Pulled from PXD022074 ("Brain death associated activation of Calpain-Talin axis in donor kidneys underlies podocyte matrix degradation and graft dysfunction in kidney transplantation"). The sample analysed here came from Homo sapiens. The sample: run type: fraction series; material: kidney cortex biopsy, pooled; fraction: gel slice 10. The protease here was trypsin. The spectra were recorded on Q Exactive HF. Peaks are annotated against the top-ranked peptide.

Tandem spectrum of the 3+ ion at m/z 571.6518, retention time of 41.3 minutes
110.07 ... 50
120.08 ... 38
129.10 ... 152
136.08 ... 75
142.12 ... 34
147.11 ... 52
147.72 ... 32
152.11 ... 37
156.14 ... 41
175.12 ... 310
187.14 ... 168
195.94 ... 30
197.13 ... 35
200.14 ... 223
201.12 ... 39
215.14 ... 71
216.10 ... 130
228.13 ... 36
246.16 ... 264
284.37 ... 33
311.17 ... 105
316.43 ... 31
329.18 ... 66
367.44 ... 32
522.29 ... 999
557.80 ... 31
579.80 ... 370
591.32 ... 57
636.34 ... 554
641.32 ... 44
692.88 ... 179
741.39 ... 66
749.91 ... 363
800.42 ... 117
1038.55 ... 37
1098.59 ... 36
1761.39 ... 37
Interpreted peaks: 175.12 = y1; 187.14 = a2; 197.13 = b2-H2O; 200.14 = int. NI-CO; 215.14 = b2; 216.10 = int. TN; 228.13 = int. NI; 311.17 = b3-H2O; 329.18 = b3; 522.29 = y10^2; 579.80 = y11^2; 636.34 = y12^2; 692.88 = y13^2; 741.39 = y14-NH3^2; 749.91 = y14^2; 800.42 = y15^2
Suggested sequence: LTNILDGGAQNTALRR - 90%
Theoretical neutral mass: 1711.9329 Da; Mass error: +0.4 ppm; Cleavages seen: 7 of 15; Protein match: Peroxisomal acyl-coenzyme A oxidase 2 (ACOX2, Q99424); Location: 36-51; Observed mass: 1711.934 Da; Order taken from the database: G7-R15